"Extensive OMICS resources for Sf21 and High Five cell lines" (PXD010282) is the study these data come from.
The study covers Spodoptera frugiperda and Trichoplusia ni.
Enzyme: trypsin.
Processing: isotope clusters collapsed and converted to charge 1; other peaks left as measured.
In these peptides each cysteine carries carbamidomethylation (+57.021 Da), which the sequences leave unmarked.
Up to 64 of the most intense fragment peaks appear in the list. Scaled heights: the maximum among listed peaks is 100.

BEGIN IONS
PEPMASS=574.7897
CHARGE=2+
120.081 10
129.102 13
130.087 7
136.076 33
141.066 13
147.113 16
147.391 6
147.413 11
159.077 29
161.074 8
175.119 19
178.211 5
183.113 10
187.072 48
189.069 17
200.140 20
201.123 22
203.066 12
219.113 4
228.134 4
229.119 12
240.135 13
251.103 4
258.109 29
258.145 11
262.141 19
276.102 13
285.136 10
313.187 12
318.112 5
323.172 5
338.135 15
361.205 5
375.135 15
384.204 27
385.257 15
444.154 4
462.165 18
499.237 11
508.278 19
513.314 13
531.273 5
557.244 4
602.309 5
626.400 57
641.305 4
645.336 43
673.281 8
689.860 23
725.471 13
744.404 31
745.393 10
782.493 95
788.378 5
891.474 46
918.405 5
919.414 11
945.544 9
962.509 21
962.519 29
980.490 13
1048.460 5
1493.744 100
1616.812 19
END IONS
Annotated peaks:
  147.113 y1
  262.141 y2
  361.205 y3
  508.278 y4
  645.336 y5
  323.172 y5^2+
  744.404 y6
  891.474 y7
  962.509 y8
  187.072 b2
  258.109 b3
  641.305 b6
  788.378 b7
  129.102 y1-H2O
  130.087 y1-NH3
  159.077 a2
  384.204 FVH internal
  531.273 FVHF internal
  120.081 immonium F
Shortlist:
* GEAFVHFVDK [very high, 99%]
Modifications: none
Elemental formula: C54H77N13O15
Precursor mass error: -1.2 ppm
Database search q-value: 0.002
Measured neutral mass: 1147.565 Da